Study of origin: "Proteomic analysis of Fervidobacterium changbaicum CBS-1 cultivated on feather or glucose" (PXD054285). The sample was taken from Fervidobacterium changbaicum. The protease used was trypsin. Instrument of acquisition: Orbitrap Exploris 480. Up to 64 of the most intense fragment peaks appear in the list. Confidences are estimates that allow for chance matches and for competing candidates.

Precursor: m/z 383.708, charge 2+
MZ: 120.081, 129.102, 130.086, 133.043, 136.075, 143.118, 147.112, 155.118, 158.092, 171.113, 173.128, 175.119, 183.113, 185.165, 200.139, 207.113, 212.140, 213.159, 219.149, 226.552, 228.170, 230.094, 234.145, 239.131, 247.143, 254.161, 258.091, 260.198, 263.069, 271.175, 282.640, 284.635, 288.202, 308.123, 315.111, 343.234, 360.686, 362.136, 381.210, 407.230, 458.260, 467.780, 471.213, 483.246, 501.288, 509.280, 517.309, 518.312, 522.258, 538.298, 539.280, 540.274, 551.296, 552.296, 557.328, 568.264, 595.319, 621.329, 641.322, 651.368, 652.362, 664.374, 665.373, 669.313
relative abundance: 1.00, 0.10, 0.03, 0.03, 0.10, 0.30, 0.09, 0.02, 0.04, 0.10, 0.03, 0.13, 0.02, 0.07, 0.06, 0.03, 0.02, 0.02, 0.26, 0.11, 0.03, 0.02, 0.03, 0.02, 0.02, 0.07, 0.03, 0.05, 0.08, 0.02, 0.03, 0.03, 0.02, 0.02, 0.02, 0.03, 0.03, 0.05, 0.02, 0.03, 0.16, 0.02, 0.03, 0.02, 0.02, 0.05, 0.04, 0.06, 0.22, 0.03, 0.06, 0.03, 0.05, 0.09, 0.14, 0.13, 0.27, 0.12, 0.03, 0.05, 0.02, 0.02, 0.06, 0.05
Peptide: VASQFSK
Confidence in the match: highly likely, 90%
Mods: none | Molecular formula: C34H55N9O11 | Theoretical neutral mass: 765.4021 Da | Intensity explained: 34% | Backbone bonds with an ion: 4 of 6 | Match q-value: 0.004 | Measured neutral mass: 765.401 Da | Stretches of unproven order: V1-A2, S3-Q4
Peak annotations: 147.112 -> y(1)+ +K, 234.145 -> y(2)+ +S, 381.210 -> y(3)+ +F, 171.113 -> b(2)+ +VA, 129.102 -> y(1)-H2O+, 130.086 -> y(1)-NH3+, 143.118 -> a(2)+, 120.081 -> immonium F